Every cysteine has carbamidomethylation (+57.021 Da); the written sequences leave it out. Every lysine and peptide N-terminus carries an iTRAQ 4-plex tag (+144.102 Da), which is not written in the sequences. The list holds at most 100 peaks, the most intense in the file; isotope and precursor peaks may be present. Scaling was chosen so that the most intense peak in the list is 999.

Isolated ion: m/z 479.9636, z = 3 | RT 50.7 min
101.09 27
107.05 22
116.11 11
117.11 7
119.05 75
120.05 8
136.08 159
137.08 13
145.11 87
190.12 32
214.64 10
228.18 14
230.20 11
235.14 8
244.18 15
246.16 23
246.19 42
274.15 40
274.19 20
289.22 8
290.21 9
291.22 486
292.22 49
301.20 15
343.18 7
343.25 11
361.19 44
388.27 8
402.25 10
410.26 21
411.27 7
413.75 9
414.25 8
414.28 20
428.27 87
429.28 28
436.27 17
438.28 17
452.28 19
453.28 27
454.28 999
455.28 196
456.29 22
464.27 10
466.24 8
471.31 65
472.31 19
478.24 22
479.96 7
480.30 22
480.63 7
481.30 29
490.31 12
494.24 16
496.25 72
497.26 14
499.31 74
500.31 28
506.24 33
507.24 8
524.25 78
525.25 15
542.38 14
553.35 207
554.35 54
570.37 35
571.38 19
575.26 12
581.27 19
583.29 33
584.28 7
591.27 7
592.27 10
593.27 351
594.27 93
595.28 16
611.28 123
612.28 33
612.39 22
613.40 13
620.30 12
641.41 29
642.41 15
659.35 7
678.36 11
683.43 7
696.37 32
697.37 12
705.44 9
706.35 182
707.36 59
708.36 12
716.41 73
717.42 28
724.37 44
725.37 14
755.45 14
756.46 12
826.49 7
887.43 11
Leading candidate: VVAGVANALAHK
Confidence in the match: almost certain, 99%
Molecular formula: C59[13C]6H112N18[15N]2O16; Calculated mass: 1436.8707 Da; Matched intensity: 26%; Precursor neutral mass: 1436.869 Da
Fragment ions: 291.22 y1; 428.27 y2; 214.64 y2++; 499.31 y3; 612.39 y4; 683.43 y5; 244.18 b1; 343.25 b2; 414.28 b3; 471.31 b4; 570.37 b5; 641.41 b6; 755.45 b7; 826.49 b8; 274.19 y1-NH3; 410.26 y2-H2O; 481.30 y3-H2O; 542.38 a5; 479.96 precursor+++; 145.11 tag ion; 116.11 reporter ion; 117.11 reporter ion; 292.22 y1 isotope; 411.27 y2-H2O isotope; 429.28 y2 isotope; 472.31 b4 isotope; 500.31 y3 isotope; 571.38 b5 isotope; 613.40 y4 isotope; 642.41 b6 isotope; 756.46 b7 isotope

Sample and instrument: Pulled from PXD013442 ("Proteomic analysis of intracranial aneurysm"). The sample comes from Homo sapiens. Conditions of this sample: material: brain vessel tissue; groups in itraq mix: control and three intracranial aneurysm subgroups (pooled). Enzymatic digestion was performed using trypsin. Measured on LTQ Orbitrap (HCD).